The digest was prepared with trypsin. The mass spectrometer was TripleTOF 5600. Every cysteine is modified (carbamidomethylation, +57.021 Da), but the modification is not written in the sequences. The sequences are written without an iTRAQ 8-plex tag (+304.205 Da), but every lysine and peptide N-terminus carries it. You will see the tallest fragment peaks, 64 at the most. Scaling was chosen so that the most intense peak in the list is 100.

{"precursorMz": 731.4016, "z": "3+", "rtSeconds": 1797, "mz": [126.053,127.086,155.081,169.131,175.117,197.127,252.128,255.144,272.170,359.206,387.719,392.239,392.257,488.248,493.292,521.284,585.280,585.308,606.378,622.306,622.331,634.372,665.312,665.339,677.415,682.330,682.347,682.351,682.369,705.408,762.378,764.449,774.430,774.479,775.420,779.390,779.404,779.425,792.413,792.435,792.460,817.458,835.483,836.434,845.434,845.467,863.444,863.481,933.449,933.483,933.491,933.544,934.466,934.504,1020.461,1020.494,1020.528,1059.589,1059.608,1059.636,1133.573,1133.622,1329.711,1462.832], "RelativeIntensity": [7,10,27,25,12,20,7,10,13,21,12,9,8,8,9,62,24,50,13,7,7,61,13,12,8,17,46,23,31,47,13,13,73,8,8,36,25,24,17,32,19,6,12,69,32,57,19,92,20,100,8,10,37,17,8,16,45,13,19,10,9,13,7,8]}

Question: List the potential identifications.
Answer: SELASAPVLSPGPPPESPR
Estimated probability: 0.99
Other contenders: none close

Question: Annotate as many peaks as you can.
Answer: 933.483 is y(9); 863.481 is b(6); 774.430 is b(5)-H2O; 836.434 is y(8); 521.284 is b(2); 634.372 is b(3); 845.467 is b(6)-H2O; 585.308 is y(5); 705.408 is b(4); 1020.528 is y(10); 792.435 is b(5); 155.081 is int PG; 779.404 is y(7); 682.351 is y(6); 359.206 is y(3); 197.127 is int PV; 1059.608 is b(8); 606.378 is a(3); 764.449 is a(5); 272.170 is y(2); 762.378 is y(7)-NH3; 175.117 is y(1); 835.483 is a(6); 127.086 is int PG-CO; 255.144 is y(2)-NH3; 392.239 is b(1); 493.292 is a(2); 1133.573 is y(11); 488.248 is y(4); 677.415 is a(4); 1329.711 is y(13)

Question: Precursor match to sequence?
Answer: That is an error of +1.7 ppm, since the calculated m/z is 731.4003.